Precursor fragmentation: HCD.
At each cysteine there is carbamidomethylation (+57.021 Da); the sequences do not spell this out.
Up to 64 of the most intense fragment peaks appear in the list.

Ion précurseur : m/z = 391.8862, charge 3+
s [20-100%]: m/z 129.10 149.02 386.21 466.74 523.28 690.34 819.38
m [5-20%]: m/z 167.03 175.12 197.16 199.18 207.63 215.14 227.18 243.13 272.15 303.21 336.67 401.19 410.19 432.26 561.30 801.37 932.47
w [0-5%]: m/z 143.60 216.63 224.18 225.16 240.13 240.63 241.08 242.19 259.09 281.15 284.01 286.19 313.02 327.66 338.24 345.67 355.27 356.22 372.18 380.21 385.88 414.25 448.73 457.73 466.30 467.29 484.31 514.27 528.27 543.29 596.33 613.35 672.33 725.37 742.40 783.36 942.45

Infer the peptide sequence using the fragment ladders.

A neutral mass of 1172.637 Da follows from the precursor at m/z 391.8862 with charge 3+.

y ions, from the C-terminus, starting at water plus a proton (19.018):
y1 175.12: +156.10 = R
y2 303.21: +128.09 = K
y3 432.26: +129.05 = E
y4 561.30: +129.04 = E
y5 690.34: +129.04 = E
y6 819.38: +129.04 = E
y7 932.47: +113.09 = L/I
The last y ion falls 241.17 short of MH+, which corresponds to perhaps K + L/I (order unknown)

b series read N-terminus first; origin at a proton (1.007):
b2 242.19: +241.18 = perhaps K + L/I (order unknown)
b3 355.27: +113.08 = L/I
b4 484.31: +129.04 = E
b5 613.35: +129.04 = E
b6 742.40: +129.05 = E
Delta mass, final b ion to full peptide (MH+ minus water): 413.23 = a stretch that the mass alone does not identify

Together the steps give <gap 241.18>LEEEEKR, with each open stretch written as its mass. Read L as L or I.

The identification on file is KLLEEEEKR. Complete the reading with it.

Gap 241.18 -> KL (241.179)
Whole peptide: calculated 1172.640 Da, measured 1172.637.

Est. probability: 99%
Peak assignments: y1 +R at 175.12, y2 +K at 303.21, y3 +E at 432.26, y3^2 at 216.63, y4 +E at 561.30, y4^2 at 281.15, y5 +E at 690.34, y5^2 at 345.67, y6 +E at 819.38, y6^2 at 410.19, y7 +L at 932.47, y7^2 at 466.74, y8^2 +L at 523.28, b2 +KL at 242.19, b3 +L at 355.27, b4 +E at 484.31, b5 +E at 613.35, b6 +E at 742.40, y2-17 at 286.19, y2-17^2 at 143.60, y3-18 at 414.25, y3-18^2 at 207.63, y4-18 at 543.29, y4-18^2 at 272.15, y5-18 at 672.33, y5-18^2 at 336.67, y6-18 at 801.37, y6-18^2 at 401.19, y7-18^2 at 457.73, y8-18^2 at 514.27, b2-18 at 224.18, b2-17 at 225.16, b3-17 at 338.24, b4-18 at 466.30, b5-17 at 596.33, b6-17 at 725.37, parent-18^3 at 385.88, parent-17^3 at 386.21, int LL-28 at 199.18, int LE-28 at 215.14, int LL at 227.18, int EE-18 at 241.08, int LE at 243.13, int EE at 259.09, int LLE at 356.22, int LEE at 372.18